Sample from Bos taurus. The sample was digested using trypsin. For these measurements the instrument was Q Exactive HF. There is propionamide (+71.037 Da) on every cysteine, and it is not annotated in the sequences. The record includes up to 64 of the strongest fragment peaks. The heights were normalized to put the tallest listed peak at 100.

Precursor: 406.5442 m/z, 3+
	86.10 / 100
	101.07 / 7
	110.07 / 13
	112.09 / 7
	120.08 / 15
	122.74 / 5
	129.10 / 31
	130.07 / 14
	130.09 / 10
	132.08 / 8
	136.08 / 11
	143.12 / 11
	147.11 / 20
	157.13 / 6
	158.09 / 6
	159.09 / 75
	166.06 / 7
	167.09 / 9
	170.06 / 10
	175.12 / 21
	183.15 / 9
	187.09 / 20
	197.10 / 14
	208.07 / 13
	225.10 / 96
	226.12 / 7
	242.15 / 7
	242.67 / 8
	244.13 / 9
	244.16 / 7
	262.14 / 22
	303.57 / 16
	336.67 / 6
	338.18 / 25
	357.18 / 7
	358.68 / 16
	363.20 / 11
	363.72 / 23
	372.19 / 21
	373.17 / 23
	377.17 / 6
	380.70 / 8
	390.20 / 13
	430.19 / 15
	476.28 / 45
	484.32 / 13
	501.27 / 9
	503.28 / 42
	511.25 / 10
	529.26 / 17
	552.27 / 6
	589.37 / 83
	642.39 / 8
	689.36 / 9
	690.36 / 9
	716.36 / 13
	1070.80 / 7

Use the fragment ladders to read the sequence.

Taking the precursor at m/z 406.5442 with its charge of 3+, we get a neutral mass of 1216.611 Da.

y-ion ladder, read starting at the C-terminus, from H2O plus a proton (19.018):
y1 147.11: +128.09 = K
y2 262.14: +115.03 = D
y3 390.20: +128.06 = Q
y4 503.28: +113.08 = L/I
y5 689.36: +186.08 = W
Whole peptide (MH+) minus the last y ion: 528.26 = a gap that this step does not resolve

b series, reading in from the N-terminus, initial value a proton (1.007):
b2 244.13: +243.12 = a gap that could be D + K, or R + S
b? 430.19: +186.06 = a gap that could be W, or A + D, or E + G
b? 529.26: +99.07 = V

Reading, N- to C-terminus: <243.12><186.06>VWLQDK (unresolved stretches are given as masses). Mass does not tell L from I, so L stands for either.

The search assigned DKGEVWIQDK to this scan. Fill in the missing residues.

DK weighs 243.122, for the gap of 243.12.
GE weighs 186.064, for the gap of 186.06.
The peptide's calculated mass is 1216.609 Da.

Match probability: 99%
Fragment ions: 147.11 (y1), 262.14 (y2), 390.20 (y3), 503.28 (y4), 689.36 (y5), 244.13 (b2), 430.19 (b4), 529.26 (b5), 129.10 (y1-H2O), 130.09 (y1-NH3), 372.19 (y3-H2O), 373.17 (y3-NH3), 187.09 (y3-NH3++), 336.67 (y5-NH3++), 226.12 (b2-H2O), 511.25 (b5-H2O), 501.27 (a5), 357.18 (IQD internal), 86.10 (imm(L/I)), 101.07 (imm(Q)), 159.09 (imm(W))